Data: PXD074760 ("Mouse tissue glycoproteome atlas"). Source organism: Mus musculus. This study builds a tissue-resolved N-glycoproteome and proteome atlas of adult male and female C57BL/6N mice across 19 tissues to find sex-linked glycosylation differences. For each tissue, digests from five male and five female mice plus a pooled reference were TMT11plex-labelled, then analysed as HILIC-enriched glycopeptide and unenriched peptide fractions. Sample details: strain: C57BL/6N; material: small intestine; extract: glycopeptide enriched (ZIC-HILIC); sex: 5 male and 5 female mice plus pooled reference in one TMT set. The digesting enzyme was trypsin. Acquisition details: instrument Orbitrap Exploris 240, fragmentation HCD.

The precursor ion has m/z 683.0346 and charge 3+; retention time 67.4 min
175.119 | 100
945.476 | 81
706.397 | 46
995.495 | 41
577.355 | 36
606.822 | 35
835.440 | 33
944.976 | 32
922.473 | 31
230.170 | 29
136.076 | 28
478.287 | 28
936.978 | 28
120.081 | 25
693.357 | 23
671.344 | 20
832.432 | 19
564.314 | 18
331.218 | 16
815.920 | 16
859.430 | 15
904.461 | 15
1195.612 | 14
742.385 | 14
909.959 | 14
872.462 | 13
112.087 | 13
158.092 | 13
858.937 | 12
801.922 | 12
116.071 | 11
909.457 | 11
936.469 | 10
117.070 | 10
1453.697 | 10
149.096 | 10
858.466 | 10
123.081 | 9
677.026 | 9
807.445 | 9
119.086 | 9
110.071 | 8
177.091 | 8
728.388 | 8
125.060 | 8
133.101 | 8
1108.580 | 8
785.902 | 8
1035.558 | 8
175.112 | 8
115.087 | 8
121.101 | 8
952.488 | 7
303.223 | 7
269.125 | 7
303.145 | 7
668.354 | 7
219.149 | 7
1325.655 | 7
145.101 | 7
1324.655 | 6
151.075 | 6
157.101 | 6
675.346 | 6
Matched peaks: immonium R-NH3 112.087; immonium F 120.081; immonium Y 136.076; y1-NH3 158.092; y1 175.119; tag ion 230.170; a1 303.223; b1 331.218; b2 478.287; y4 564.314; b3 577.355; y9^2 606.822; y10^2 671.344; y5-H2O 675.346; prec-H2O^3 677.026; y5 693.357; b4 706.397; b10^2 742.385; a5 807.445; b11^2 815.920; y6-NH3 832.432; b5 835.440; y13^2 858.937; b12^2 872.462; b6-H2O 904.461; b6 922.473; b13^2 936.978; y7-NH3 995.495; b7 1035.558; y8-NH3 1108.580; y9-NH3 1195.612; y10-NH3 1324.655; y10-NH3 iso1 1325.655; y11-NH3 1453.697
Call: (tmt)-TFVEESIYREFLER
Estimated confidence: confident
Modifications: a TMT 6/10/11-plex tag on the N-terminus
Theoretical neutral mass: 2046.0625 Da
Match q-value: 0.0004
Species: Mus musculus
Precursor neutral mass: 2046.082 Da
Order not shown by the fragments: Y8-R9